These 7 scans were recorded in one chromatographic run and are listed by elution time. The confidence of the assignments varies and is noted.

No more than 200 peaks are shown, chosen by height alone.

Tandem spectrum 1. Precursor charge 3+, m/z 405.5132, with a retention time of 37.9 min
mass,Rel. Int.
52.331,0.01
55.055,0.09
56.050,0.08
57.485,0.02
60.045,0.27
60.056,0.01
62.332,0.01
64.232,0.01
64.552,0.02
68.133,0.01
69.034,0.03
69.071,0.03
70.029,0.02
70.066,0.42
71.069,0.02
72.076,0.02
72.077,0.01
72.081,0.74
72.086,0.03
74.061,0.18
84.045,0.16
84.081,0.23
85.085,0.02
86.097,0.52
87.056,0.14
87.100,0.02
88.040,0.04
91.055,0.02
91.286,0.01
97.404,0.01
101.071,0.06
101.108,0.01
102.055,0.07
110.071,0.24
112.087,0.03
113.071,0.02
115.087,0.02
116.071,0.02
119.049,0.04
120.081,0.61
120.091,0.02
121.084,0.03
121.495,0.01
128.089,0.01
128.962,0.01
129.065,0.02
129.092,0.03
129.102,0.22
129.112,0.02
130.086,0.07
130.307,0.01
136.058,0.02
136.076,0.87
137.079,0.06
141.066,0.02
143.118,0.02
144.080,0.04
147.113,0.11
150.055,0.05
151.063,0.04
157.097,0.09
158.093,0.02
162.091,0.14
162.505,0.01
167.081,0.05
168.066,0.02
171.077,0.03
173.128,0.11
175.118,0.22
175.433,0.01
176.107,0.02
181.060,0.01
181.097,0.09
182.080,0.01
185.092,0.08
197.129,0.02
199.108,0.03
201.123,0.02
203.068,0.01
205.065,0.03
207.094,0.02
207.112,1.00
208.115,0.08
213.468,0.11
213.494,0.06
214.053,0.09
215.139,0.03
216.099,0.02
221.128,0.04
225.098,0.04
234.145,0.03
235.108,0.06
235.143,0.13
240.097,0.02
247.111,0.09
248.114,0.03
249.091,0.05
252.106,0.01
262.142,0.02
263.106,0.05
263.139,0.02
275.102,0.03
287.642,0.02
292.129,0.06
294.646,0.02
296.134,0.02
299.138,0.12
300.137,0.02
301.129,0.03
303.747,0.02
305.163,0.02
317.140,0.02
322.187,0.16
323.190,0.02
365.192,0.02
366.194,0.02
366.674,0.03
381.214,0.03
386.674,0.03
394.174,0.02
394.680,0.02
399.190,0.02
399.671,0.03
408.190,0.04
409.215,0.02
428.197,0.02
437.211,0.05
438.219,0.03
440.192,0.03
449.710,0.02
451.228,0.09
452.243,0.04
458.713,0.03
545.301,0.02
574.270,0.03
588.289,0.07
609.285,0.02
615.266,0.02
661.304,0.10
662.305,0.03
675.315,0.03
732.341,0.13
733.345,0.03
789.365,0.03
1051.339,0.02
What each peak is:
- 207.112: a2
- 120.081: imm. F
- 60.045: a1
- 110.071: imm. H
- 175.118: y1
- 74.061: imm. T
- 322.187: y2
- 84.045: imm. E-H2O
- 732.341: y6
- 451.228: y3
- 208.115: a2 iso1
- 102.055: imm. E
- 588.289: y4
- 235.108: b2
- 408.190: y7-CH4SO++
- 366.674: y6++
- 733.345: y6 iso1
- 121.084: imm. F iso1
- 675.315: y5
- 112.087: imm. R-NH3
- 440.192: y7++
- 129.112: imm. R
- 294.646: y4++
- 323.190: y2 iso1
- 158.093: y1-NH3
- 305.163: y2-NH3
Possible sequences:
- SFTM(+15.99)GSHEFR (confidence 0.99)

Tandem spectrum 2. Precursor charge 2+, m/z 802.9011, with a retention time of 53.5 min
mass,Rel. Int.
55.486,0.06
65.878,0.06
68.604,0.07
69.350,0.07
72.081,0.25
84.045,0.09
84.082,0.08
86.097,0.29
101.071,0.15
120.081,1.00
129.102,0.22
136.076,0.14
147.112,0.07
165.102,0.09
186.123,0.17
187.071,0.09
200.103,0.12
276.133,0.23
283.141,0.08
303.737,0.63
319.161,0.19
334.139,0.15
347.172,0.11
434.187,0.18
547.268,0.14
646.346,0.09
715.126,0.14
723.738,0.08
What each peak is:
- 120.081: imm. F
- 86.097: imm. L/I
- 72.081: imm. V
- 276.133: int. FQ
- 319.161: y3
- 434.187: y4
- 186.123: int. GK
- 334.139: b3
- 101.071: imm. Q
- 547.268: y5
- 200.103: int. QA
- 347.172: int. AFQ
- 84.045: imm. Q-NH3
- 187.071: b2
- 84.082: imm. K-NH3
Possible sequences:
- DAFQAAQVQVIDGKD (confidence 0.90)

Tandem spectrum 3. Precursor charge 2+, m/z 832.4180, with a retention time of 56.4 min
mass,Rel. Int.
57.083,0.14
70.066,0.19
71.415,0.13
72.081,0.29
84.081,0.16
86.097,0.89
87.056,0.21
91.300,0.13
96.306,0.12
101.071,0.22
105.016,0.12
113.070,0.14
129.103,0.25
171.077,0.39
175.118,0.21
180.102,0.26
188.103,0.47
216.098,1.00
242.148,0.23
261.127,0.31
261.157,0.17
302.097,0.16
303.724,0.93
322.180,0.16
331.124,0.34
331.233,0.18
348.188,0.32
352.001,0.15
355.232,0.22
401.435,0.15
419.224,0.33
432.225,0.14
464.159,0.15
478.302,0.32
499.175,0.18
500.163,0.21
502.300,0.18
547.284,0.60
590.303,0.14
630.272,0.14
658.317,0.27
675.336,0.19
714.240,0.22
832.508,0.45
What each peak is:
- 216.098: b2
- 86.097: imm. L/I
- 547.284: y7
- 188.103: a2
- 331.124: b3
- 419.224: y5
- 348.188: y4
- 72.081: imm. V
- 658.317: y8-NH3
- 129.103: y1-H2O
- 101.071: imm. Q
- 87.056: a1
- 500.163: b5-NH3
- 675.336: y8
- 499.175: b5-H2O
- 84.081: imm. K-NH3
- 302.097: int. DAD
- 432.225: int. FVQG
- 630.272: b6
Possible sequences:
- NTDADLLFVQGAAGSGK (confidence 0.90)

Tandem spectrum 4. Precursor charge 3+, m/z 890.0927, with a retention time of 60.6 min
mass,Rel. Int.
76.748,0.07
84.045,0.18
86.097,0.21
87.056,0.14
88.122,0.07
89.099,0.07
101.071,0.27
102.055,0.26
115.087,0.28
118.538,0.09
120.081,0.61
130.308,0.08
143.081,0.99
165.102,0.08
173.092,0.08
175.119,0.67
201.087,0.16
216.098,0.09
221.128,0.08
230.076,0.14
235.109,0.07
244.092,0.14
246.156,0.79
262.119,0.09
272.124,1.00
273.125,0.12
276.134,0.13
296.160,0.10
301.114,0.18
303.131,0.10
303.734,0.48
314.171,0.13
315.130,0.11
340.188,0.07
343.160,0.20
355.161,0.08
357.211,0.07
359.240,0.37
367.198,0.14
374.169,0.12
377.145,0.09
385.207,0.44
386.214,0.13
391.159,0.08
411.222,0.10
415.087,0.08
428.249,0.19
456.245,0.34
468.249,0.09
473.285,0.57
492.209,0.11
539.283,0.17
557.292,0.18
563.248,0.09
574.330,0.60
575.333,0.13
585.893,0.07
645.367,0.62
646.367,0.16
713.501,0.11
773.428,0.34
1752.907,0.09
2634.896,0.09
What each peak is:
- 272.124: b3
- 143.081: b2
- 246.156: y2
- 175.119: y1
- 645.367: y6
- 120.081: imm. F
- 574.330: y5
- 473.285: y4
- 385.207: b4
- 359.240: y3
- 773.428: y7
- 456.245: b5
- 115.087: a2
- 101.071: imm. Q
- 102.055: imm. E
- 86.097: imm. L/I
- 428.249: a5
- 301.114: int. AND
- 557.292: b6
- 84.045: imm. E-H2O
- 539.283: b6-H2O
- 201.087: int. AE
- 646.367: y6 iso1
- 244.092: int. NE
- 87.056: imm. N
- 367.198: b4-H2O
- 230.076: int. ND
- 276.134: int. FQ
- 575.333: y5 iso1
- 314.171: int. AEL
- 273.125: b3 iso1
- 315.130: int. NEA
- 492.209: int. TFNE
- 303.131: int. ASSG
- 296.160: int. AEL-H2O
- 377.145: int. NDF
- 262.119: int. FN
- 216.098: int. TN
- 173.092: int. AT
- 391.159: int. FNE
- 357.211: a4
Possible sequences:
- AAELATFNEASSGAANDFQQATNLAR (confidence 0.90)

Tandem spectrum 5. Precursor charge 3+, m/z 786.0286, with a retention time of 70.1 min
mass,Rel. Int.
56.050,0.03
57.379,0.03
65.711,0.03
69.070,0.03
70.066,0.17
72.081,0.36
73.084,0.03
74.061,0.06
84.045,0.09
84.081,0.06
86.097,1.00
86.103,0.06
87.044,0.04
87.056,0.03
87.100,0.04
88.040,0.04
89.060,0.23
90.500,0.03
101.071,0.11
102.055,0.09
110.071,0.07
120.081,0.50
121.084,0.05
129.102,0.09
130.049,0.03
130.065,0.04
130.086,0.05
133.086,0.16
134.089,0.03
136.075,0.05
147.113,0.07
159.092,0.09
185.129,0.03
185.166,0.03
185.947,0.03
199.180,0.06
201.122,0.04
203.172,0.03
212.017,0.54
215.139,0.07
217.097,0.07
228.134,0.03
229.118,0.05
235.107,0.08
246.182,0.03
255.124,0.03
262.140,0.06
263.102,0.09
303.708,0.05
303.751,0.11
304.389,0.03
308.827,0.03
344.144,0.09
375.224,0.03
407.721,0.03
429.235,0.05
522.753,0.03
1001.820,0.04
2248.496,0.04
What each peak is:
- 86.097: imm. L/I
- 120.081: imm. F
- 72.081: imm. V
- 263.102: b2
- 84.045: imm. E-H2O
- 159.092: imm. W
- 129.102: y1-H2O
- 102.055: imm. E
- 235.107: a2
- 147.113: y1
- 110.071: imm. H
- 262.140: y2
- 84.081: imm. K-NH3
- 74.061: y1++
- 136.075: imm. Y
- 229.118: int. VE
- 130.086: y1-NH3
- 121.084: imm. F iso1
- 88.040: imm. D
- 201.122: int. VE-CO
- 375.224: y3
- 87.056: imm. N
- 73.084: imm. V iso1
Possible sequences:
- FDSVEAHYDWLIENDFLDK (confidence 0.60)
- anything else (confidence 0.40)

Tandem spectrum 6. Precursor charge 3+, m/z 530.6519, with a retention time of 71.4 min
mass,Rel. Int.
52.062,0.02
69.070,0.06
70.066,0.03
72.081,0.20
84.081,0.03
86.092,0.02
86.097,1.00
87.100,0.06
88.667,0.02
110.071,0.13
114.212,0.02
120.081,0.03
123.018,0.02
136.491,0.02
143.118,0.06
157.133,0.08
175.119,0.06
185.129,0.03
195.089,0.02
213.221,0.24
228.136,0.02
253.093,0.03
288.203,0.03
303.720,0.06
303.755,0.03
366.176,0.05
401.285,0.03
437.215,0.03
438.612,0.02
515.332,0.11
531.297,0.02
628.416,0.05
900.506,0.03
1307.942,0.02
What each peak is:
- 86.097: imm. L/I
- 110.071: imm. H
- 515.332: y4
- 157.133: a2
- 175.119: y1
- 87.100: imm. L/I iso1
- 366.176: int. LDH
- 628.416: y5
- 401.285: y3
- 185.129: b2
- 288.203: y2
- 437.215: int. ALDH
- 253.093: int. DH
- 228.136: int. IN
Possible sequences:
- IALDHIDAIINIIR (confidence 0.90)

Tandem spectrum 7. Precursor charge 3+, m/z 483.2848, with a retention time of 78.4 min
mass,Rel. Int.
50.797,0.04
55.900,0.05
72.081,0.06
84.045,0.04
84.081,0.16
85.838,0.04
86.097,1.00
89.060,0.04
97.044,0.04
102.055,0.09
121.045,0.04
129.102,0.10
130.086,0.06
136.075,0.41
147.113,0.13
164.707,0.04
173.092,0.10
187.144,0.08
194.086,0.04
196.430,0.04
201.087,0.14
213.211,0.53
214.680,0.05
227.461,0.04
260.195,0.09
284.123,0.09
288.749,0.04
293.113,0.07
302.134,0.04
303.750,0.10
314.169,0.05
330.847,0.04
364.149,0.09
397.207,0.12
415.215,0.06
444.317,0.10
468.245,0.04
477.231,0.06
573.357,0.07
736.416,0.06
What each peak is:
- 86.097: imm. L/I
- 136.075: imm. Y
- 84.081: imm. K-NH3
- 201.087: b2
- 147.113: y1
- 397.207: b4-H2O
- 444.317: y4
- 173.092: a2
- 129.102: y1-H2O
- 102.055: imm. E
- 284.123: b3-H2O
- 364.149: int. YEA
- 260.195: y2
- 187.144: y3++
- 293.113: int. YE
- 573.357: y5
- 736.416: y6
- 415.215: b4
- 130.086: y1-NH3
- 477.231: int. ALYE
- 314.169: int. EAL
- 84.045: imm. E-H2O
- 302.134: b3
Possible sequences:
- AETIIALYEALIK (confidence 0.99)

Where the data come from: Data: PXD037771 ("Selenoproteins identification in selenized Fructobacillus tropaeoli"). Sample source (organism): Fructobacillus tropaeoli. Sample details: strain: CRL 2034; material: cell-free extract; medium: MRSf; time: 24 h growth; extract: size-exclusion chromatography selenium peak fraction, trypsin digest. The digestion used trypsin. Instrument and fragmentation method: Q Exactive HF, HCD.